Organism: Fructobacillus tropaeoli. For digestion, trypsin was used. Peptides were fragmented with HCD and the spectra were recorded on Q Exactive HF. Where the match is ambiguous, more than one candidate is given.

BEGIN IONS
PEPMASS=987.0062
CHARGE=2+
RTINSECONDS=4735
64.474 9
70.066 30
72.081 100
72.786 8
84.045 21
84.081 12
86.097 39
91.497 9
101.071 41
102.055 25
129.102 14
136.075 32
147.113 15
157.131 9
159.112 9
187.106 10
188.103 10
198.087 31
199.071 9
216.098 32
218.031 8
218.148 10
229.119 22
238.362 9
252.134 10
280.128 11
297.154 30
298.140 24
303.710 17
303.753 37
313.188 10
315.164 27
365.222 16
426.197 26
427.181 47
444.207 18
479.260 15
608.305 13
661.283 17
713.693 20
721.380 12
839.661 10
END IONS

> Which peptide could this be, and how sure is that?
QSVEYAYLQAVLENFAK - very strong, 99%

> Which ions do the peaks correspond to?
72.081 → immonium V
84.045 → immonium E-H2O
84.081 → immonium K-NH3
86.097 → immonium L/I
101.071 → a1
102.055 → immonium E
129.102 → y1-H2O
136.075 → immonium Y
147.113 → y1
159.112 → internal SV-CO
187.106 → internal SV
188.103 → a2
198.087 → b2-H2O
199.071 → b2-NH3
216.098 → b2
218.148 → y2
229.119 → internal VE
297.154 → b3-H2O
298.140 → b3-NH3
313.188 → internal LQA
315.164 → b3
365.222 → y3
426.197 → b4-H2O
427.181 → b4-NH3
444.207 → b4
479.260 → y4
608.305 → y5
661.283 → b6-NH3
721.380 → y6

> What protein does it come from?
Protein DltD (R53137_KAKDMLNK_00773, A0ABN9YRA3), residues 297 to 313; the same sequence is also encoded elsewhere (other genes: 1).